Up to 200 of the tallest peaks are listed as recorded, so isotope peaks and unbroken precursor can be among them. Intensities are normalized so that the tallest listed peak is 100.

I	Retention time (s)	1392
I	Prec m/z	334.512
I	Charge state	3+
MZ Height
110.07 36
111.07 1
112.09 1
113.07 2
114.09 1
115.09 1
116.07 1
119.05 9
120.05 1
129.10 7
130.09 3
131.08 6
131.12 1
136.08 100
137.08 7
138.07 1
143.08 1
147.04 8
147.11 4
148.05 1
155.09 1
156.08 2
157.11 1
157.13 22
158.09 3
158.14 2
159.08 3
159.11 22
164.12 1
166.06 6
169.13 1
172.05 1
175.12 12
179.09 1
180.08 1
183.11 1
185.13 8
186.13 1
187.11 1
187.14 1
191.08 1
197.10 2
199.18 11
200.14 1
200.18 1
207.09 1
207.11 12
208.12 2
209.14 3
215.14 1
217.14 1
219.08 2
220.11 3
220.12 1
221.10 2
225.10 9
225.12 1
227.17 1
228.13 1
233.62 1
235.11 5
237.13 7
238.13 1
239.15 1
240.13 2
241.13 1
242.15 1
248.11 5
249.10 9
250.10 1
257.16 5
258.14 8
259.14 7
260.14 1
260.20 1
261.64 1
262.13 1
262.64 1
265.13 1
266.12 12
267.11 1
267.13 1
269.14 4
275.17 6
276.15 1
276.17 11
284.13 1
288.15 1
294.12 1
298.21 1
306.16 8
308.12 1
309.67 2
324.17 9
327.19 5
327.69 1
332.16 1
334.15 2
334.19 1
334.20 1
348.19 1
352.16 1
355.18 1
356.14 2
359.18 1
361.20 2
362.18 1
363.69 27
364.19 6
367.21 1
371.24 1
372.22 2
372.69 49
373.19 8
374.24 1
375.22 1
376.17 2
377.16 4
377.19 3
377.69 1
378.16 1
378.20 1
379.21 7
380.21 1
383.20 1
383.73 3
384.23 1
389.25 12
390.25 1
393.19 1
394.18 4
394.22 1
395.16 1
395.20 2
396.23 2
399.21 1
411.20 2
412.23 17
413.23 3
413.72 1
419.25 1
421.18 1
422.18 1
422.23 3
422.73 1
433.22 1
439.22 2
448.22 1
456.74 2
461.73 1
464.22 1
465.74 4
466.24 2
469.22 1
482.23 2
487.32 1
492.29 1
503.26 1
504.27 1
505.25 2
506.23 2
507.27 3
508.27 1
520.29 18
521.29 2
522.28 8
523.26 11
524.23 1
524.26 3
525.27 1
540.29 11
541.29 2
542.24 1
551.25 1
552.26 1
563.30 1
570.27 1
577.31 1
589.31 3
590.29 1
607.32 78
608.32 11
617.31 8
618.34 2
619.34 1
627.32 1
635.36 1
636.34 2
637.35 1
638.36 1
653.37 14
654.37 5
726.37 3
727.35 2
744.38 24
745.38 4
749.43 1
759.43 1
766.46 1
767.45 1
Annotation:
y1+	175.12
y2+	276.17
y3+	389.25
y4+	520.29
y5+	607.32
y6+	744.38
y6++	372.69
y7++	422.23
y8++	465.74
b2+	159.08
b3+	258.14
b4+	395.20
b5+	482.23
y1-H2O+	157.11
y1-NH3+	158.09
y2-NH3+	259.14
y3-H2O+	371.24
y3-NH3+	372.22
y4-NH3+	503.26
y5-H2O+	589.31
y5-NH3+	590.29
y6-NH3+	727.35
y8-H2O++	456.74
b3-H2O+	240.13
b4-H2O+	377.19
b5-H2O+	464.22
a2+	131.08
a4+	367.21
int. SV-CO	159.11
int. SV	187.11
int. IT-CO	187.14
int. SM-CO	191.08
int. HS-CO	197.10
int. HS-H2O	207.09
int. VH-CO	209.14
int. IT	215.14
int. SM	219.08
int. HS	225.10
int. VH	237.13
int. SVH-H2O	306.16
int. SVH	324.17
int. SMI	332.16
int. HSM	356.14
int. SVHS	411.20
int. HSMI	469.22
immonium H	110.07
immonium R-NH3	112.09
immonium H M+1	111.07
y6++ M+1	373.19
b4-H2O+ M+1	378.20
y3+ M+1	390.25
y7++ M+1	422.73
y8++ M+1	466.24
y4+ M+1	521.29
y5+ M+1	608.32
y6+ M+1	745.38
Best match: ASVHSMITR
How sure: 99%
Modifications: none
Formula: C41H72N14O13S
Calculated monoisotopic mass: 1000.5124 Da
Matched intensity: 45%
Protein: Protein-tyrosine sulfotransferase 2 (TPST2, O60704)
Residues whose order the peaks leave open: none

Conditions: Biological source: Homo sapiens. The digest was prepared with trypsin. Fragmentation was done with HCD.